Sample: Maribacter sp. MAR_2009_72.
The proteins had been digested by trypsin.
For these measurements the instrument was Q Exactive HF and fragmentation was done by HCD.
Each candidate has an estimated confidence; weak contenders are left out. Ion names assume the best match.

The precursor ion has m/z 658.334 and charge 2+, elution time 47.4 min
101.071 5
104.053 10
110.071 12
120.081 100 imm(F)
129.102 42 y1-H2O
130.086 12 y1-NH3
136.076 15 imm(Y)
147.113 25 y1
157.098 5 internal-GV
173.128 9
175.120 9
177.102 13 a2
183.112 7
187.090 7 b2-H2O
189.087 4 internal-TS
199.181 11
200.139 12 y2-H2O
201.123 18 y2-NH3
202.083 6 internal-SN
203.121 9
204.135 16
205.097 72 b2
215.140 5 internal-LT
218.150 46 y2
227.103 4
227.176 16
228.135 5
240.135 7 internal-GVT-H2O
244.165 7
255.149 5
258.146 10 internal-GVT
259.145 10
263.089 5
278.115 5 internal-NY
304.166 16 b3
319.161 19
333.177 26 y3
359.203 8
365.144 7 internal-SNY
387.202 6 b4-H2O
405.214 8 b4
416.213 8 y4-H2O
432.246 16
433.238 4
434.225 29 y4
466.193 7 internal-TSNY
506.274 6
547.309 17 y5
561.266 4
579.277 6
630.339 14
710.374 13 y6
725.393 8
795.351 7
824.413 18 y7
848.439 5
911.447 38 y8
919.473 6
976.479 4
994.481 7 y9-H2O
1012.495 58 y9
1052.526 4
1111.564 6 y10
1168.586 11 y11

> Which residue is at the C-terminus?
Lysine [K].

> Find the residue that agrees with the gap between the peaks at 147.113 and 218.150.
A difference of 71.037 is observed; it matches alanine (A), residue mass 71.037.

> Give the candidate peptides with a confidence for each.
1. FGVTSNYLTN(deam)AK - 99%

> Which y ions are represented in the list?
y1, y2, y3, y4, y5, y6, y7, y8, y9, y10 and y11.

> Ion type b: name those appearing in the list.
b2, b3 and b4.